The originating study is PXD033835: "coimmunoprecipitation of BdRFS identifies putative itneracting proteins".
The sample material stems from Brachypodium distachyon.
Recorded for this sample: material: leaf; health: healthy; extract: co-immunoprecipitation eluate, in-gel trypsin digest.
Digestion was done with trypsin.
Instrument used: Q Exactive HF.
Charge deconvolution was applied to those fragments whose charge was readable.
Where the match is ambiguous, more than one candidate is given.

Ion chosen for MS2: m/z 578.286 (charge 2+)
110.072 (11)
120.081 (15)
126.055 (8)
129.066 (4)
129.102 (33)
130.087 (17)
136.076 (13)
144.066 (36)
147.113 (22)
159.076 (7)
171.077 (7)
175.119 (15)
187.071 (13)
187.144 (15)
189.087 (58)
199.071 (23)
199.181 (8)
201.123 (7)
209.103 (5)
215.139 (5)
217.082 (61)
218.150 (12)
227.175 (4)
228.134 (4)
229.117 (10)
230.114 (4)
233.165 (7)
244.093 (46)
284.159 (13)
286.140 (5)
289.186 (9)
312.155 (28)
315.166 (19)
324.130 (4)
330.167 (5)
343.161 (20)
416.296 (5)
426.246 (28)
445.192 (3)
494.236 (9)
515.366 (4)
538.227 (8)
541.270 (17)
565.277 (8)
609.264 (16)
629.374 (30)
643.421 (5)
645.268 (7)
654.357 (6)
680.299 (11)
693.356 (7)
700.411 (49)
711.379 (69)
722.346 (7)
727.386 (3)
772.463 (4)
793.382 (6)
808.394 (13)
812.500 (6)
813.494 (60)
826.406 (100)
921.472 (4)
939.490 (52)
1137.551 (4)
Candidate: DTLDGLDHAAK
Assignment confidence: 0.99
Chemical formula: C48H78N14O19
Calculated monoisotopic mass: 1154.5568 Da
Bond coverage: 9 of 10
Organism: Brachypodium distachyon
Specificity: one end was not made by the enzyme
Ion assignments:
110.072 (11) imm. H
120.081 (15) unassigned
126.055 (8) unassigned
129.066 (4) unassigned
129.102 (33) y1-H2O
130.087 (17) y1-NH3
136.076 (13) unassigned
144.066 (36) unassigned
147.113 (22) y1
159.076 (7) unassigned
171.077 (7) unassigned
175.119 (15) unassigned
187.071 (13) unassigned
187.144 (15) TL-CO internal
189.087 (58) a2
199.071 (23) b2-H2O
199.181 (8) unassigned
201.123 (7) y2-NH3
209.103 (5) HA internal
215.139 (5) TL internal
217.082 (61) b2
218.150 (12) y2
227.175 (4) unassigned
228.134 (4) unassigned
229.117 (10) LD internal
230.114 (4) unassigned
233.165 (7) unassigned
244.093 (46) unassigned
284.159 (13) unassigned
286.140 (5) LDG internal
289.186 (9) y3
312.155 (28) b3-H2O
315.166 (19) unassigned
324.130 (4) DHA internal
330.167 (5) b3
343.161 (20) unassigned
416.296 (5) unassigned
426.246 (28) y4
445.192 (3) b4
494.236 (9) unassigned
515.366 (4) unassigned
538.227 (8) unassigned
541.270 (17) y5
565.277 (8) unassigned
609.264 (16) unassigned
629.374 (30) unassigned
643.421 (5) unassigned
645.268 (7) unassigned
654.357 (6) y6
680.299 (11) unassigned
693.356 (7) unassigned
700.411 (49) unassigned
711.379 (69) y7
722.346 (7) unassigned
727.386 (3) unassigned
772.463 (4) unassigned
793.382 (6) unassigned
808.394 (13) y8-H2O
812.500 (6) unassigned
813.494 (60) unassigned
826.406 (100) y8
921.472 (4) y9-H2O
939.490 (52) y9
1137.551 (4) unassigned